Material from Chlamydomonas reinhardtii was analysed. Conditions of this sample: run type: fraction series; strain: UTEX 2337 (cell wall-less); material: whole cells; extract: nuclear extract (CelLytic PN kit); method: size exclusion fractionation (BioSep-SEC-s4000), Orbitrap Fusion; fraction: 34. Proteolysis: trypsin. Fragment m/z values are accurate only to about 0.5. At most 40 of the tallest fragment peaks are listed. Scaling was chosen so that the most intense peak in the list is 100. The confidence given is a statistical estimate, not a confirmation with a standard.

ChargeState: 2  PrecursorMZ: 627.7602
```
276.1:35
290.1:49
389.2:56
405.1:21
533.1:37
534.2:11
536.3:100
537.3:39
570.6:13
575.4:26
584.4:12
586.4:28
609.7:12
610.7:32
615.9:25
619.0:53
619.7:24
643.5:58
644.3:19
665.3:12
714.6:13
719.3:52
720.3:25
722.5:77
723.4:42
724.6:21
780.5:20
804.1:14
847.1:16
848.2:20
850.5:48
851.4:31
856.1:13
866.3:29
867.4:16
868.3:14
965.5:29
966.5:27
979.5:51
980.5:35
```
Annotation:
- b2, 276.1
- y2, 290.1
- y3, 389.2
- b3, 405.1
- b4, 533.1
- b4 13C, 534.2
- y4, 536.3
- y4 13C, 537.3
- prec-18^2+, 619.0
- b5, 719.3
- b5 13C, 720.3
- y5, 722.5
- y5 13C, 723.4
- y6, 850.5
- y6 13C, 851.4
- b6, 866.3
- b6 13C, 867.4
- b7, 965.5
- y7, 979.5
- y7 13C, 980.5
Rank 1: DC[+57.0215]EQWFVDR [confident]
Elemental formula: C54H75N15O18S
Theoretical neutral mass: 1253.5135 Da
Error: -6.1 ppm
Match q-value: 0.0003
Measured neutral mass: 1253.506 Da